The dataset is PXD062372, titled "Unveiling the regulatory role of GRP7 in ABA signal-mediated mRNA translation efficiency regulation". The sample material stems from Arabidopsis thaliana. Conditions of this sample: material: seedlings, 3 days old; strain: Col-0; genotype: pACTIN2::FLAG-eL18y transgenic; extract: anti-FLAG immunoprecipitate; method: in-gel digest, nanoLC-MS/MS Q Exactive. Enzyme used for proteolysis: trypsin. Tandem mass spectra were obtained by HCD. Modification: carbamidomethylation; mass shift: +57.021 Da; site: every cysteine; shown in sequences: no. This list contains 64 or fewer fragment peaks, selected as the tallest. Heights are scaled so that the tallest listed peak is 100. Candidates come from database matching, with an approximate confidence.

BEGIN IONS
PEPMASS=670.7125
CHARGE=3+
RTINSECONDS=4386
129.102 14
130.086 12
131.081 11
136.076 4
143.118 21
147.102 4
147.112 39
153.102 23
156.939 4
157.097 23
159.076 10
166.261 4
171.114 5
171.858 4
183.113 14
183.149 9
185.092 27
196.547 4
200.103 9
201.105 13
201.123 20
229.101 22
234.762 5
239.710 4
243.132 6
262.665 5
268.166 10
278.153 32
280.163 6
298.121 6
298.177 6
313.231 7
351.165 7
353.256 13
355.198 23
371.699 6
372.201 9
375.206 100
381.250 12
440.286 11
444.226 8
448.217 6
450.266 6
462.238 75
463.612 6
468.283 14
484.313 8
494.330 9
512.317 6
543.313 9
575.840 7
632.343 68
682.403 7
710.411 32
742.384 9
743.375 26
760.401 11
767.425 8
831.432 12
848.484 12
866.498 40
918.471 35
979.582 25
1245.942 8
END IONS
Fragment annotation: [(129.102, "y1-H2O"), (130.086, "y1-NH3"), (131.081, "int(SA-CO)"), (143.118, "int(IG-CO)"), (147.112, "y1"), (157.097, "a2"), (159.076, "int(SA)"), (171.114, "int(IG)"), (183.113, "int(LS-H2O)"), (185.092, "b2"), (200.103, "int(AQ)"), (201.105, "int(PM-CO)"), (201.123, "int(LS)"), (229.101, "int(PM)"), (243.132, "int(LE)"), (268.166, "int(PIG)"), (278.153, "y2"), (280.163, "b3-H2O"), (298.177, "b3"), (355.198, "b4"), (371.699, "y7-H2O^2"), (375.206, "y3"), (381.250, "int(PIGI)"), (440.286, "a5"), (444.226, "y4-H2O"), (450.266, "b5-H2O"), (462.238, "y4"), (468.283, "b5"), (494.330, "int(PIGIL)"), (632.343, "y6"), (710.411, "b7"), (743.375, "y7-NH3"), (760.401, "y7"), (831.432, "y8"), (848.484, "b9-H2O"), (866.498, "b9"), (918.471, "y9"), (979.582, "b10")]
Candidates, best first: {"SPIGILEVGILSAQGLSPMK": 0.99}
PTMs: none | Precursor error: -3.7 ppm | Matched intensity: 82% | Bond coverage: 15 of 19 | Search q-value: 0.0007 | Protein: FT-interacting protein 1 (FTIP1, Q9FL59) | Protein positions: 378-397 | Species: Arabidopsis thaliana | Order not shown by the fragments: S1-P2, L6-E7, V8-G9, G15-L16